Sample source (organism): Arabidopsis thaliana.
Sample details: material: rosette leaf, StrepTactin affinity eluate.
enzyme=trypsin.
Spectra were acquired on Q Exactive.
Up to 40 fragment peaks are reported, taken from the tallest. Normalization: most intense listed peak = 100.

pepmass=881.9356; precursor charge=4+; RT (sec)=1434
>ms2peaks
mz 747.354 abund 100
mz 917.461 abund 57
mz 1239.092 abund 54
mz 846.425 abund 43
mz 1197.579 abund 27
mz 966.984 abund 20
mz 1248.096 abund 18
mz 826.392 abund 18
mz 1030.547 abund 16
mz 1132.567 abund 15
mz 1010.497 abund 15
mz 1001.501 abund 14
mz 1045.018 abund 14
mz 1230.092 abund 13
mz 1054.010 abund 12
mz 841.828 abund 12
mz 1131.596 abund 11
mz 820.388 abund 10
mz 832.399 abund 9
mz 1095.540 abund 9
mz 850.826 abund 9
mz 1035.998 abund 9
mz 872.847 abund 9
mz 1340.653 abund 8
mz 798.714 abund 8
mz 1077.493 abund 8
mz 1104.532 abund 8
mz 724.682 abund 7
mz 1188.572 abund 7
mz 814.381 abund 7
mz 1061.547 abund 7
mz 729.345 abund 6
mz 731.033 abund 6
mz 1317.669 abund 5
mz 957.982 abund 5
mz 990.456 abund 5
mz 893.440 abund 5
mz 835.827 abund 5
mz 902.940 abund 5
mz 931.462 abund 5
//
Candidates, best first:
- EWKPKPVVNHN[Deamidated]TTQGSGASSTGETLAVPTEASDK	40%
- EWKPKPVVN[Deamidated]HNTTQGSGASSTGETLAVPTEASDK	35%
- something else	25%
Precursor neutral mass: 3523.713 Da
Matched peaks (top candidate):
m/z 747.35: y7
m/z 917.46: y9
m/z 1239.09: b24-H2O++
m/z 846.43: y8
m/z 1197.58: b23++
m/z 966.98: b18++
m/z 1248.10: b24++
m/z 1030.55: y10
m/z 1132.57: y33+++
m/z 1010.50: b19++
m/z 1001.50: b19-H2O++
m/z 1045.02: b20-H2O++
m/z 1054.01: b20++
m/z 1131.60: y11
m/z 832.40: y17++
m/z 1095.54: b21-H2O++
m/z 798.71: b23+++
m/z 1104.53: b21++
m/z 1188.57: b23-H2O++
m/z 729.35: y7-H2O
m/z 1317.67: y13
m/z 957.98: b18-H2O++
m/z 902.94: b16++
m/z 931.46: b17++